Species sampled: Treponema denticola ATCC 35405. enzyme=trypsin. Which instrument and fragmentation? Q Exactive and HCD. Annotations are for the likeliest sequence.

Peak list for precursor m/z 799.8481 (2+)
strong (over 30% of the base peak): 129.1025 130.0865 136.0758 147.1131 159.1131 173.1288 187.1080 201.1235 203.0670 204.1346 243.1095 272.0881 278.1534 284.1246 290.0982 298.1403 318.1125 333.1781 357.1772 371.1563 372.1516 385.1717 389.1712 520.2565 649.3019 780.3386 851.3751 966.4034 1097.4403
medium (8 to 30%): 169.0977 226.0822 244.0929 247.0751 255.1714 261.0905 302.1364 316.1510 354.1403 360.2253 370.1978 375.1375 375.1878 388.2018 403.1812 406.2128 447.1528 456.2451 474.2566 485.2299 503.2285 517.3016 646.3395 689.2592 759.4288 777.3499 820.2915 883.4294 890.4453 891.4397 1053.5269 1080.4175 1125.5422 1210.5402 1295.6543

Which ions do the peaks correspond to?
147.1131 [y1 +K]; 278.1534 [y2 +M]; 406.2128 [y3 +Q]; 520.2565 [y4 +N]; 649.3019 [y5 +E]; 780.3386 [y6 +M]; 851.3751 [y7 +A]; 966.4034 [y8 +D]; 1097.4403 [y9 +M]; 1210.5402 [y10 +I]; 187.1080 [b2 +VS]; 302.1364 [b3 +D]; 389.1712 [b4 +S]; 129.1025 [y1-H2O]; 130.0865 [y1-NH3]; 388.2018 [y3-H2O]; 503.2285 [y4-NH3]; 1080.4175 [y9-NH3]; 169.0977 [b2-H2O]; 284.1246 [b3-H2O]; 371.1563 [b4-H2O]; 159.1131 [a2]; 173.1288 [SI-CO internal]; 201.1235 [SI internal]; 203.0670 [SD internal]; 226.0822 [EN-H2O internal]; 243.1095 [NQ internal]; 244.0929 [EN internal]; 247.0751 [MD internal]; 261.0905 [ME internal]; 272.0881 [SDS-H2O internal]; 290.0982 [SDS internal]; 298.1403 [DSI-H2O internal]; 316.1510 [DSI internal]; 318.1125 [MDA internal]; 354.1403 [ENQ-H2O internal]; 372.1516 [ENQ internal]; 403.1812 [SDSI internal]; 447.1528 [DAME internal]

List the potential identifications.
VSDSIMDAMENQMK
Confidence: high

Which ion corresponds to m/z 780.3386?
m/z: 780.3386 | Ion: y6 | Description: the last 6 residues (MENQMK), charge 1+

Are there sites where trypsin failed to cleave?
The peptide contains none.